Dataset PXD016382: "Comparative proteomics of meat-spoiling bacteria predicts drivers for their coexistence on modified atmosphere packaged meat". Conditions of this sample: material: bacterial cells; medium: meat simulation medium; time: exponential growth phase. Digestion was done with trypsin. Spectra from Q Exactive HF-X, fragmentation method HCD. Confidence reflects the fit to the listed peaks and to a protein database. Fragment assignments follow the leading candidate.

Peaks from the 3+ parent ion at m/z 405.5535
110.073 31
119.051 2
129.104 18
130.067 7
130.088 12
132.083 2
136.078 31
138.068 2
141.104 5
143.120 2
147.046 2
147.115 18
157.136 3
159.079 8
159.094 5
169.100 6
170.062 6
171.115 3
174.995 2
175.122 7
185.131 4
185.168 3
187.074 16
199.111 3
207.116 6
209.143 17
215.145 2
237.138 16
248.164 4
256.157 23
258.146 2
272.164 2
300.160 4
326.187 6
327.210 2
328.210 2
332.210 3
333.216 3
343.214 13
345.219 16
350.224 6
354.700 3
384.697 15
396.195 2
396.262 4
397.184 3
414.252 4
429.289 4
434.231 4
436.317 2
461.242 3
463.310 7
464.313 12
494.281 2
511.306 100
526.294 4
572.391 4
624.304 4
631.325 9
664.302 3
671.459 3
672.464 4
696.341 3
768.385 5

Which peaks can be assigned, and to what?
H immonium (110.073), Y immonium (136.078), y1 (175.122), a2 (207.116), int. IVH (350.224), y7^2 (384.697), y8^2 (434.231), y10^2 (526.294), y6 (631.325), y7 (768.385)

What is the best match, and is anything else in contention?
YAIVHGNDAVR (99%)

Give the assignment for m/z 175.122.
The ion y1 gives the peak at m/z 175.122; it corresponds to the last residue (R), charge 1+.

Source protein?
Fatty acid-binding protein DegV (BTBSAS_20165, A0A1D2LSL7, Brochothrix thermosphacta), residues 544 to 554.